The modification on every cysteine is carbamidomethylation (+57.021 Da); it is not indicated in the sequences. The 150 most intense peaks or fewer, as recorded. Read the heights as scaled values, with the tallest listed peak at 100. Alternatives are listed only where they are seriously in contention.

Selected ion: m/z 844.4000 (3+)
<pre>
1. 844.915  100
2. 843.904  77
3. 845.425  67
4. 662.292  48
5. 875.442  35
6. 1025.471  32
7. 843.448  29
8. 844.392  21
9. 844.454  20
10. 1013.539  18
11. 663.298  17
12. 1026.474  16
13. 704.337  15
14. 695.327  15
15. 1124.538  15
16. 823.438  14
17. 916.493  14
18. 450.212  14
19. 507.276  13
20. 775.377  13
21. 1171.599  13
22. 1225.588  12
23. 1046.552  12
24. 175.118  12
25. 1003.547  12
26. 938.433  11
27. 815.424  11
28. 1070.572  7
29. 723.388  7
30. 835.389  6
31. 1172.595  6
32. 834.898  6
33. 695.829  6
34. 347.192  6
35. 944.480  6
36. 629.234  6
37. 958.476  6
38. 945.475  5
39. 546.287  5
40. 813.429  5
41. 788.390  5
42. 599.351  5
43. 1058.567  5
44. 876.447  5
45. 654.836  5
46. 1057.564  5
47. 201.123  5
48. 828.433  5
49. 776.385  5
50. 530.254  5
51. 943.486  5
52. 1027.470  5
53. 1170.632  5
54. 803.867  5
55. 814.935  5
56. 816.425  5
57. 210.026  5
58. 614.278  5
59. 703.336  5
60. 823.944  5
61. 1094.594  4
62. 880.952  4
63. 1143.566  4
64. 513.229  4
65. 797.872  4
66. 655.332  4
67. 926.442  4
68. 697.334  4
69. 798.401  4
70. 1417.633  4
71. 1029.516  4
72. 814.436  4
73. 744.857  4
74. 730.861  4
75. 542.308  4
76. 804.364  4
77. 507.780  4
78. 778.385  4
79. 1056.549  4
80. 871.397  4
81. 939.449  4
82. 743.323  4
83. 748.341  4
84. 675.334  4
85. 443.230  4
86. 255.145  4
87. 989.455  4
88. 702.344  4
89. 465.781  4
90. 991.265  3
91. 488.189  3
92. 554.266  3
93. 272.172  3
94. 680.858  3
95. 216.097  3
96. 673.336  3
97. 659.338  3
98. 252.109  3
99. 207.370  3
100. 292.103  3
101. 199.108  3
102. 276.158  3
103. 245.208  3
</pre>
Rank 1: KANIRDN(+0.98)GDGTYTVSYLPDMSGR
Probability correct: 0.80
Close rivals: KAN(+0.98)IRDNGDGTYTVSYLPDMSGR - 0.10
From protein: Filamin-C (FLNC, Q14315) | Precursor neutral mass: 2530.178 Da
Annotation, taking the likeliest candidate: 175.12 (y1+); 450.21 (y4+); 554.27 (y10-NH3++); 662.29 (y6+); 663.30 (y6+ iso1); 695.33 (b13-H2O++); 695.83 (b13-H2O++ iso1); 744.86 (b14-H2O++); 775.38 (y7+); 776.39 (y7+ iso1); 813.43 (b7+); 814.44 (b7+ iso1); 926.44 (b17-H2O++); 938.43 (y8+); 1025.47 (y9+); 1026.47 (y9+ iso1); 1027.47 (y9+ iso2); 1124.54 (y10+); 1225.59 (y11+)

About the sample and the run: The material is from Homo sapiens. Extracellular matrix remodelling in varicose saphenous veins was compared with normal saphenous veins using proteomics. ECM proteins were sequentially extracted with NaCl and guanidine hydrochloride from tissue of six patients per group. Proteins were digested with trypsin. Fragmentation = HCD.